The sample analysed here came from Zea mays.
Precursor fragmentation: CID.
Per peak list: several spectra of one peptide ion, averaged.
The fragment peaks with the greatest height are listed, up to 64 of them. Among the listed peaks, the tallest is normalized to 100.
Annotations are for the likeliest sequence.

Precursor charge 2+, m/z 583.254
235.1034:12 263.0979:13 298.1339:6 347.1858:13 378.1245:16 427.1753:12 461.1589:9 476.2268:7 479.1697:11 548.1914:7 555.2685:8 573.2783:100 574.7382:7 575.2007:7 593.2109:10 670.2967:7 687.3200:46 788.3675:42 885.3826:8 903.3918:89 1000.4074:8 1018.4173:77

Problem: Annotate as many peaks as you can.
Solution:
| m/z | ion |
|---|---|
| 235.1034 | a2+ |
| 263.0979 | b2+ |
| 298.1339 | internal PEA |
| 347.1858 | y3+ |
| 378.1245 | b3+ |
| 427.1753 | internal PEAE |
| 461.1589 | b4-H2O+ |
| 476.2268 | y4+ |
| 479.1697 | b4+ |
| 555.2685 | y5-H2O+ |
| 573.2783 | y5+ |
| 575.2007 | b5-H2O+ |
| 593.2109 | b5+ |
| 670.2967 | y6-NH3+ |
| 687.3200 | y6+ |
| 788.3675 | y7+ |
| 885.3826 | y8-H2O+ |
| 903.3918 | y8+ |
| 1000.4074 | y9-H2O+ |
| 1018.4173 | y9+ |

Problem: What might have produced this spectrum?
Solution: FDDTNPEAEK, probability 99%

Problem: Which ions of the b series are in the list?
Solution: b2, b3, b4 and b5.

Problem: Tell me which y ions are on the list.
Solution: y3, y4, y5, y6, y7, y8 and y9.

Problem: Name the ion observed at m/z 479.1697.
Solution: At m/z 479.1697 the ion is b4+, which denotes the first 4 residues (FDDT), charge 1+.